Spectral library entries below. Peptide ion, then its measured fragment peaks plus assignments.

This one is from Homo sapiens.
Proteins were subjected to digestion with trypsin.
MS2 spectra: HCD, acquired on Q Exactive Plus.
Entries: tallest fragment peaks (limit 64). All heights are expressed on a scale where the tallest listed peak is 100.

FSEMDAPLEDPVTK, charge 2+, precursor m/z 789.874
120.081 100 imm(F)
129.103 24 y1-H2O
130.086 11 y1-NH3
133.043 12
136.076 85
147.113 16 y1
165.103 9
167.082 12
169.133 12
173.129 17
175.119 30
182.082 8
183.150 15
185.092 11
185.165 10
197.128 19
199.072 9
199.181 12
201.124 11
207.113 24 a2
211.144 10
213.161 12
217.081 15
217.099 30 b2-H2O
223.109 8
228.134 8
229.761 10
230.150 18 y2-H2O
233.093 10
235.108 19 b2
243.080 9
248.161 25 y2
282.182 9 internal-APL
294.148 13
296.146 8
297.147 8
298.177 12 internal-PVT
318.112 9 internal-MDA
340.189 11 internal-PLE
343.233 8
346.139 16 b3-H2O
356.133 9
364.149 8 b3
371.146 13
380.147 20
382.148 7
444.281 60 y4
447.222 7
455.215 31 internal-PLED
456.213 12
486.173 9
507.303 12
559.312 12 y5
573.299 9
601.308 11
688.346 8 y6
704.362 7
723.375 31
725.382 31
815.436 9
820.380 7
898.493 25 y8
960.445 9
1017.523 9
Probability correct: 99%

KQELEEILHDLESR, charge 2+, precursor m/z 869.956
120.081 59
129.067 17
129.103 83
130.086 15
131.118 38
136.076 100
147.112 18
157.134 16
175.119 62 y1
185.092 25
187.072 15
197.128 20
199.070 16
201.124 18
213.088 17
215.140 25
217.081 13
222.125 15
239.151 19 b2-H2O
240.135 24 b2-NH3
244.093 18
258.108 15
258.145 22
262.151 43 y2
274.122 35
296.107 17
303.177 33
369.181 17 b3-NH3
442.277 37
497.237 21
503.256 30
504.276 66 y4
619.305 25 y5
756.362 35 y6
960.448 16
982.530 24 y8
1085.561 23
1099.573 18
1200.600 30
1208.934 17
1482.754 26 y12
1700.828 59
1702.787 22
Probability correct: 99%

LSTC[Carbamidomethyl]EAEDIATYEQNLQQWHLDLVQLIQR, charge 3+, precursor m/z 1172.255
120.081 58
129.102 20
130.065 17
133.043 16 imm(C(cam))
136.076 61 imm(Y)
155.070 80
155.082 20
159.092 53 imm(W)
173.129 23 a2
175.119 43 y1
183.113 21 b2-H2O
185.093 19
201.124 32 b2
211.144 18
227.103 23
229.119 14 internal-DI
229.911 37
242.150 17 internal-LQ
243.110 16 internal-QN
245.077 15 internal-ED
250.120 20
260.107 22
262.086 44 internal-TC[Carbamidomethyl]
284.160 33 b3-H2O
290.080 41 internal-C[Carbamidomethyl]E
293.114 20 internal-YE
300.121 14
303.177 33 y2
316.115 17 internal-AED
355.162 14
358.178 17
361.118 33 internal-C[Carbamidomethyl]EA
391.128 14 internal-TC[Carbamidomethyl]E
416.261 16 y3
462.162 14
467.227 17
482.228 14
529.346 23 y4
546.241 15
549.209 14
590.319 18
605.188 17
657.408 58 y5
756.472 22 y6
766.425 14 y12-NH3^2
842.363 14
869.560 49 y7
906.347 20 b8
984.586 64 y8
1008.539 15
1097.671 60 y9
1234.732 100 y10
1248.657 16 y20^2
1420.808 55 y11
1422.830 21
1531.844 20 y12-NH3
1548.878 57 y12
1549.860 31
1659.930 16
1676.919 29 y13
1678.888 26
2467.129 14
3228.749 15
3303.829 15
Probability correct: 99%